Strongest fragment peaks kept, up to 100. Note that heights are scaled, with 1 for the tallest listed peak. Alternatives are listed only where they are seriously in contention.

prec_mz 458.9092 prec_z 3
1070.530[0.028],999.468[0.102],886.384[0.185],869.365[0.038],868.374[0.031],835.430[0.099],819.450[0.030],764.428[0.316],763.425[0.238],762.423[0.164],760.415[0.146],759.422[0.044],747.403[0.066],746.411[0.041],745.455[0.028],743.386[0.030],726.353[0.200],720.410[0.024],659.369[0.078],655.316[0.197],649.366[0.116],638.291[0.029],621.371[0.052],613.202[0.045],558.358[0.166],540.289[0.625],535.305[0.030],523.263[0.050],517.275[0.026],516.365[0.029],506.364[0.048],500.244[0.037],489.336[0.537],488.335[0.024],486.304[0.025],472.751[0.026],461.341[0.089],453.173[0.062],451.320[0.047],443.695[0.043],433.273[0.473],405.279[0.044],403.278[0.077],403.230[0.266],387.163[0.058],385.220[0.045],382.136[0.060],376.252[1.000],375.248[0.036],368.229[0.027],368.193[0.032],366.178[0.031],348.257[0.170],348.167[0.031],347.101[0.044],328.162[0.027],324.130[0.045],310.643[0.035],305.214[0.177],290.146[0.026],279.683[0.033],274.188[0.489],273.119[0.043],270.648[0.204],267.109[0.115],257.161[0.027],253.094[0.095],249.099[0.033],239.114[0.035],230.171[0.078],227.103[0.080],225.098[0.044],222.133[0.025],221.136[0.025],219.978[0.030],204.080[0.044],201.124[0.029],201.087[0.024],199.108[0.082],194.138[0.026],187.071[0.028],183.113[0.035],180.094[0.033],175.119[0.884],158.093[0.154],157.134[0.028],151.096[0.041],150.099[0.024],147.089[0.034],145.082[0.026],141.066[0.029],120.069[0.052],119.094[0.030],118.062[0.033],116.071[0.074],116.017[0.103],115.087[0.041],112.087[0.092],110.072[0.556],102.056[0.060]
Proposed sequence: (+304.21)-ALC(+57.02)ADHEVR
Estimated confidence: 99%
Chemical formula: C51[13C]7H96N16[15N]2O18S | Calculated mass: 1373.7046 Da | Precursor mass error: +0.8 ppm | Measured neutral mass: 1373.706 Da | Order not shown by the fragments: none
Fragment assignments: 102.06: immonium E, 110.07: immonium H, 112.09: immonium R-NH3, 158.09: y1-NH3, 175.12: y1, 187.07: AD internal, 225.10: DH-CO internal, 239.11: HE-CO internal, 249.10: HE-H2O internal, 253.09: DH internal, 257.16: y2-NH3, 267.11: HE internal, 270.65: y4²⁺, 274.19: y2, 305.21: intact tag, 324.13: ADH internal, 328.16: y5²⁺, 347.10: C(+57.02)AD internal, 348.17: HEV-H2O internal, 348.26: a1, 366.18: HEV internal, 376.25: b1, 382.14: DHE internal, 385.22: y3-H2O, 403.23: y3, 443.70: y7²⁺, 453.17: ADHE internal, 461.34: a2, 489.34: b2, 523.26: y4-NH3, 540.29: y4, 621.37: a3, 638.29: y5-NH3, 649.37: b3, 655.32: y5, 720.41: b4, 726.35: y6, 835.43: b5, 868.37: y7-H2O, 869.37: y7-NH3, 886.38: y7, 999.47: y8

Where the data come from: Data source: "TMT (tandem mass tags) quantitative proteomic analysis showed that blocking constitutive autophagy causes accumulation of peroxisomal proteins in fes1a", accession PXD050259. Sample origin: Arabidopsis thaliana. Conditions of this sample: material: seedlings; medium: MS solid medium. Protease: trypsin. Run on Q Exactive HF, fragmented with HCD.